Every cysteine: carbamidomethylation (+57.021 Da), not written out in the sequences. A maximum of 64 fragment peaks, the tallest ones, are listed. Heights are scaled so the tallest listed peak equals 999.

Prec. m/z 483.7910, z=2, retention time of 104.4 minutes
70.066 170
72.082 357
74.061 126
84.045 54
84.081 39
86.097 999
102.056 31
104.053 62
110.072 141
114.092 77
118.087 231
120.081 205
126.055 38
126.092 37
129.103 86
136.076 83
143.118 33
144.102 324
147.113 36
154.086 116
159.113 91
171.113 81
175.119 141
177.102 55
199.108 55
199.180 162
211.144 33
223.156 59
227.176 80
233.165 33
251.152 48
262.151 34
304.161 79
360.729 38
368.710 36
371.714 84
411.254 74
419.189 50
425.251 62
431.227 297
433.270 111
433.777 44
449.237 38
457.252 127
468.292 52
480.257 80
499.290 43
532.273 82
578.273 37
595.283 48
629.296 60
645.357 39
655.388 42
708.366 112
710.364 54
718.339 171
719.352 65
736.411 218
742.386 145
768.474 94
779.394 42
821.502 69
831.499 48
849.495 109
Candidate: TPLRPGGGIV
Estimated probability: 0.99
Alternative assignments: none
Modifications: none | Bond coverage: 6 of 9 | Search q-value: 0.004 | Precursor neutral mass: 965.567 Da | Cleavage: one end was not made by the enzyme
Assigned peaks:
* 70.066 = P immonium
* 72.082 = V immonium
* 74.061 = a1
* 86.097 = L/I immonium
* 118.087 = y1
* 171.113 = a2
* 199.108 = b2
* 211.144 = int. PL
* 368.710 = b8^2
* 425.251 = b9^2
* 433.270 = y9^2
* 468.292 = b4
* 499.290 = y6
* 655.388 = y7
* 736.411 = b8
* 768.474 = y8
* 821.502 = a9
* 849.495 = b9

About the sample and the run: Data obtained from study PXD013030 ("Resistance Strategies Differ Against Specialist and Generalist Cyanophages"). Sample details: organism: Synechococcus; treatment: cyanophage infection. Digestion protease: trypsin. The peptide ions were fragmented by HCD; the mass spectrometer was Q Exactive.